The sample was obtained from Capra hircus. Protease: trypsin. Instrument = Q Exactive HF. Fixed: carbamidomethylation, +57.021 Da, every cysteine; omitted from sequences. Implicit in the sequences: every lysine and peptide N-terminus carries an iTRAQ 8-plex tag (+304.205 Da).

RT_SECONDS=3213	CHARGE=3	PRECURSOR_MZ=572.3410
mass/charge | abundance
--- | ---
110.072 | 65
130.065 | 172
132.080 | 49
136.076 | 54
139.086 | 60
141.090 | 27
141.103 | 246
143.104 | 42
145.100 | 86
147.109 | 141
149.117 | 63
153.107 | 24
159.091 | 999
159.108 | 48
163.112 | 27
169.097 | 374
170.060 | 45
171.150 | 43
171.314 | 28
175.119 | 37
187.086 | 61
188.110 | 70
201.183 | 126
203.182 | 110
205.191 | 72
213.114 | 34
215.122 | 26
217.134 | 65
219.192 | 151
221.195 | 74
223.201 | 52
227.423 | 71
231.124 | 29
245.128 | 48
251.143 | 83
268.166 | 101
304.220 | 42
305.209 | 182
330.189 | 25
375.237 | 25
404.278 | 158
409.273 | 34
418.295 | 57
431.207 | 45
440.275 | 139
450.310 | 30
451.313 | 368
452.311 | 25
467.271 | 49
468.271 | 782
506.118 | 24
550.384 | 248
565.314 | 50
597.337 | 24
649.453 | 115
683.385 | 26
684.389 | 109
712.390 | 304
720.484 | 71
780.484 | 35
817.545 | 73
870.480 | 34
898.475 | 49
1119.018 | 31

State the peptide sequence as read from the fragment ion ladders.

Precursor (3+) at m/z 572.3410: neutral mass 1714.001 Da.

y ions, from the C-terminus, starting at water plus a proton (19.018):
y1 451.313: +432.295 = K(+304.21)
y2 550.384: +99.071 = V
y3 649.453: +99.069 = V
y4 720.484: +71.031 = A
y5 817.545: +97.061 = P
MH+ - last y ion: 897.46 = residues left unassigned

b ions read from the N-terminal end; the starting point is a proton (1.007):
b1 468.271: +467.264 = Y with the terminal +304.21
b2 565.314: +97.043 = P
b3 712.390: +147.076 = F
b4 898.475: +186.085 = W

The peptide YPFWPAVVK is the match, with a theoretical mass of 1714.007 Da.

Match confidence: 99%
Fragment assignments: 451.31 y_1 | 550.38 y_2 | 649.45 y_3 | 720.48 y_4 | 817.55 y_5 | 409.27 y_5²⁺ | 468.27 b_1 | 565.31 b_2 | 712.39 b_3 | 898.48 b_4 | 440.28 a_1 | 684.39 a_3 | 870.48 a_4 | 169.10 internal PA | 217.13 internal PF-CO | 245.13 internal PF | 431.21 internal PFW | 136.08 imm Y | 159.09 imm W | 305.21 tag ion